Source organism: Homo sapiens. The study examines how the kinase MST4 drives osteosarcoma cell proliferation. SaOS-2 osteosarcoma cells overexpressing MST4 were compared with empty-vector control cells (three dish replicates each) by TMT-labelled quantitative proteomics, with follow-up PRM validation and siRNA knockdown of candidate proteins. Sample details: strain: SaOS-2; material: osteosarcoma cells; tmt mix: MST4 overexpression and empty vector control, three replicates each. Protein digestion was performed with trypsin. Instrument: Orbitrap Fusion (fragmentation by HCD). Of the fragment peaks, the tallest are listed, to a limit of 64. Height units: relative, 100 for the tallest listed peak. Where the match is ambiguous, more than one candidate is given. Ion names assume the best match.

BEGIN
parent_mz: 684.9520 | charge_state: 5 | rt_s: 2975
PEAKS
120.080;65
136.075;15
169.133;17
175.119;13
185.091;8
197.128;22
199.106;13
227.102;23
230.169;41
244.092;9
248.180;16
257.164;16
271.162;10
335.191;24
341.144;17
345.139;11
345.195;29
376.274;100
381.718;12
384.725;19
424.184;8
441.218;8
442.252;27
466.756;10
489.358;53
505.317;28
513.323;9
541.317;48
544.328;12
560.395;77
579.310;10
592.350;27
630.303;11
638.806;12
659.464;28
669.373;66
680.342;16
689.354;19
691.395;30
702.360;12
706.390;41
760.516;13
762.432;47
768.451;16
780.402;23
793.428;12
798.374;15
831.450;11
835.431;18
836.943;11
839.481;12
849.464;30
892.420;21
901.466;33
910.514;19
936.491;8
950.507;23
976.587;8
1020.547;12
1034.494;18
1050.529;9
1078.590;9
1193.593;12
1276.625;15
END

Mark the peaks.
376.274 → y1
505.317 → y2
592.350 → y3
706.390 → y4
835.431 → y5
936.491 → y6
1050.529 → y7
1276.625 → y9
638.806 → y9^2
345.195 → b1
442.252 → b2
541.317 → b3
669.373 → b4
768.451 → b5
839.481 → b6
910.514 → b7
702.360 → b12^2
780.402 → b14^2
836.943 → b15^2
901.466 → b16^2
689.354 → y4-NH3
630.303 → y9-NH3^2
513.323 → a3
169.133 → int. PV-CO
185.091 → int. PS
197.128 → int. PV
199.106 → int. EP-CO
227.102 → int. EP
244.092 → int. EN
341.144 → int. PEN
345.139 → int. ENT
120.080 → imm(F)
230.169 → whole tag

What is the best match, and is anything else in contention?
(tmt)-DPVQVAAPSDHGVGIEPVFPENTENSEK(tmt) - very high

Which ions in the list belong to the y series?
y1, y2, y3, y4, y5, y6, y7 and y9.

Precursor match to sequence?
Taking 684.9523 as the calculated m/z, the error equals -0.4 ppm.